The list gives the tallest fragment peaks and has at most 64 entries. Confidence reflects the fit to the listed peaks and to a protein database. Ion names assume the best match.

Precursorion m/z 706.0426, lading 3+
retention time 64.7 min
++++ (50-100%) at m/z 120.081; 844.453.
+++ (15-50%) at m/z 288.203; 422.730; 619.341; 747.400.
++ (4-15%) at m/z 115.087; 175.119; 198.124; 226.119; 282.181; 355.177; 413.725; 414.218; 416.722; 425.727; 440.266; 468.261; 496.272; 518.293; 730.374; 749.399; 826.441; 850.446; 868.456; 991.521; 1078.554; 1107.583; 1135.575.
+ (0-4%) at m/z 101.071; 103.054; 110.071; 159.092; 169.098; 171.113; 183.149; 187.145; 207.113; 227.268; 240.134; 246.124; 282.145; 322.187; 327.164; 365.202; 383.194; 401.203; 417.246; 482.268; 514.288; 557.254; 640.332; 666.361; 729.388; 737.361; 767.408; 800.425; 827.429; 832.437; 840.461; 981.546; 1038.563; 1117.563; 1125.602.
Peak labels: 844.453 (y7) | 120.081 (F immonium) | 422.730 (y7^2+) | 619.341 (y5) | 747.400 (y6) | 288.203 (y2) | 1135.575 (y10) | 850.446 (b8-18) | 868.456 (b8) | 226.119 (internal PQ) | 1107.583 (b11-18) | 175.119 (y1) | 468.261 (b4) | 414.218 (y7-17^2+) | 355.177 (internal PAW) | 440.266 (a4) | 413.725 (y7-18^2+) | 518.293 (y4) | 991.521 (y8) | 730.374 (y6-17) | 1078.554 (y9) | 749.399 (b7-18) | 826.441 (y7-18) | 282.181 (b3) | 198.124 (internal PQ-28) | 827.429 (y7-17) | 159.092 (W immonium) | 327.164 (internal PQT) | 729.388 (y6-18) | 514.288 (internal PTTTI) | 1038.563 (b10) | 557.254 (internal PQTTE) | 767.408 (b7) | 981.546 (b9) | 183.149 (a2) | 1117.563 (y10-18) | 840.461 (a8) | 401.203 (internal PTTT) | 666.361 (b6) | 1125.602 (b11) | 169.098 (internal PA) | 101.071 (Q immonium) | 365.202 (y6-18^2+) | 417.246 (y3) | 171.113 (internal IG)
Candidate peptides:
#1 LPAWPTTTIGSFPQTTEIR	99%
Modified residues: none
Theoretical neutral mass: 2115.1001 Da
Mass error: +2.8 ppm
Matched intensity: 89%
Cleavages seen: 15 of 18
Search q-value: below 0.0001

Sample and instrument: Protein digestion was performed with trypsin. The data were collected using HCD fragmentation.